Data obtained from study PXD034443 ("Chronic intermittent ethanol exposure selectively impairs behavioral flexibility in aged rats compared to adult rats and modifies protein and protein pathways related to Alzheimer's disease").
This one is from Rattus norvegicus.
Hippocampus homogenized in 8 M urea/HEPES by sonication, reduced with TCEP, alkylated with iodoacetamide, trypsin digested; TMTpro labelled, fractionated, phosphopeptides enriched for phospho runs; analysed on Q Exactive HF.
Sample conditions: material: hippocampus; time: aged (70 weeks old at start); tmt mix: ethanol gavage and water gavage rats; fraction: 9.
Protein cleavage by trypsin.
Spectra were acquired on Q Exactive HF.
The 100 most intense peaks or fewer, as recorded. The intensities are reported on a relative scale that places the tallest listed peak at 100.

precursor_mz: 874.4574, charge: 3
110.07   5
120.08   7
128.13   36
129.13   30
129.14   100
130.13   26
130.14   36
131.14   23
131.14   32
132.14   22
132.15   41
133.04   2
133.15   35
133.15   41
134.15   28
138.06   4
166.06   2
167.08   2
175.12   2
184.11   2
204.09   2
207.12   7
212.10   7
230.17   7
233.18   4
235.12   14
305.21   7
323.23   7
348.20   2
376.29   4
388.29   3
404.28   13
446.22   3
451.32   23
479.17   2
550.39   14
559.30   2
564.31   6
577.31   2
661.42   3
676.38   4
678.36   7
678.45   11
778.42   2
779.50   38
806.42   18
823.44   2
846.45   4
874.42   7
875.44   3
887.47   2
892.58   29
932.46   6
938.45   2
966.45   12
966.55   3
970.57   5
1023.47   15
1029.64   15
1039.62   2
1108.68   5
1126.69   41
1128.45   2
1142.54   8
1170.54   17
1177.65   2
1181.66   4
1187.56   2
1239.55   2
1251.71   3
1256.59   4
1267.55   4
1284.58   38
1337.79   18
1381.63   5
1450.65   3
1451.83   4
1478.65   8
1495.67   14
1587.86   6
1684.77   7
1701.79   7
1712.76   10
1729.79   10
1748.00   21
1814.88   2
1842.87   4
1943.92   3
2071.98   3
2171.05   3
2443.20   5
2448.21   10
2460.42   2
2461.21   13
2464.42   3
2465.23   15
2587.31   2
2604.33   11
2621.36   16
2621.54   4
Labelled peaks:
y(1)	451.32
y(2)	550.39
y(3)	678.45
y(4)	779.50
y(5)	892.58
y(6)	1029.64
y(7)	1126.69
y(9)	1337.79
y(10)	1451.83
b(1)	404.28
b(2)	564.31
b(3)	678.36
b(4)	806.42
b(5)	966.45
b(6)	1023.47
b(7)	1170.54
b(8)	1284.58
b(9)	1381.63
b(10)	1495.67
b(12)	1729.79
b(13)	1842.87
b(14)	1943.92
b(15)	2071.98
b(16)	2171.05
y(3)-NH3	661.42
y(7)-H2O	1108.68
b(8)-NH3	1267.55
b(10)-NH3	1478.65
b(12)-NH3	1712.76
a(1)	376.29
a(4)	778.42
a(5)	938.45
a(7)	1142.54
a(8)	1256.59
a(12)	1701.79
a(13)	1814.88
precursor	2621.36
internal NP-CO	184.11
internal PH-CO	207.12
internal NP	212.10
internal PH	235.12
internal PHL	348.20
internal PNPH	446.22
internal C[Carbamidomethyl]GFN	479.17
internal PNPHL	559.30
internal PHLTQ	577.31
internal PHLTQV	676.38
immonium H	110.07
immonium F	120.08
immonium C(cam)	133.04
intact tag	305.21
reporter ion	128.13
reporter ion	129.13
reporter ion	129.14
reporter ion	130.13
reporter ion	130.14
reporter ion	131.14
reporter ion	131.14
reporter ion	132.14
reporter ion	132.15
reporter ion	133.15
reporter ion	133.15
reporter ion	134.15
Peptide matches:
  [TMTpro]-VC[Carbamidomethyl]NQC[Carbamidomethyl]GFNPNPHLTQVK[TMTpro] (prob. 0.99)
Modified residues: a TMTpro tag on the N-terminus, carbamidomethylation on C2, carbamidomethylation on C5 and a TMTpro tag on K17
Calculated monoisotopic mass: 2620.3499 Da
Precursor mass error: +0.2 ppm
Share of listed intensity explained: 84%
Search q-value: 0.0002
Protein match: Protein bassoon (Bsn, O88778)
Taxon: Rattus norvegicus
Observed mass: 2620.350 Da